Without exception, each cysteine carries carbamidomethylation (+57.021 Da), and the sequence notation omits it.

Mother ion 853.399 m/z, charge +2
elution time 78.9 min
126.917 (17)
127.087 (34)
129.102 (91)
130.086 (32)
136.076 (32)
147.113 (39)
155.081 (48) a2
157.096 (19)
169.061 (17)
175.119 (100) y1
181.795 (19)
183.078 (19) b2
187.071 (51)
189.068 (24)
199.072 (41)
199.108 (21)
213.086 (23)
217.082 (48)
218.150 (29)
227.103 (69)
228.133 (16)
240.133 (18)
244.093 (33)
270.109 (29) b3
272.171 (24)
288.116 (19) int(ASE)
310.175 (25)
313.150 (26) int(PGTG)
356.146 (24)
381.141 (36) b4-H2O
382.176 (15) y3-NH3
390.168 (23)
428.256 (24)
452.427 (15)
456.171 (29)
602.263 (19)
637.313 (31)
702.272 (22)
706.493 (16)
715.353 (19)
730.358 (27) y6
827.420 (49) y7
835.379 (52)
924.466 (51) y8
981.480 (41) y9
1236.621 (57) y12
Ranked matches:
1. (-17.03)-QASEAPGTGPPPFSHSR [secure]
Modified residues: cyclisation to pyroglutamate on the N-terminus | Chemical formula: C74H108N22O25 | Theoretical neutral mass: 1704.7856 Da | Intensity explained: 34% | Backbone bonds with an ion: 8 of 16 | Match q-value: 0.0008 | Source protein: EF-hand domain-containing protein (CHLRE_09g399215v5, A0A2K3DEV8) | Order taken from the database: Q1-A2, E4-A5, P6-T8, P12-S16

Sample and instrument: Organism: Chlamydomonas reinhardtii. Sample conditions: strain: M32; genotype: wild type; material: isolated cilia. The protease used was trypsin. Recorded with HCD fragmentation (instrument: Q Exactive HF).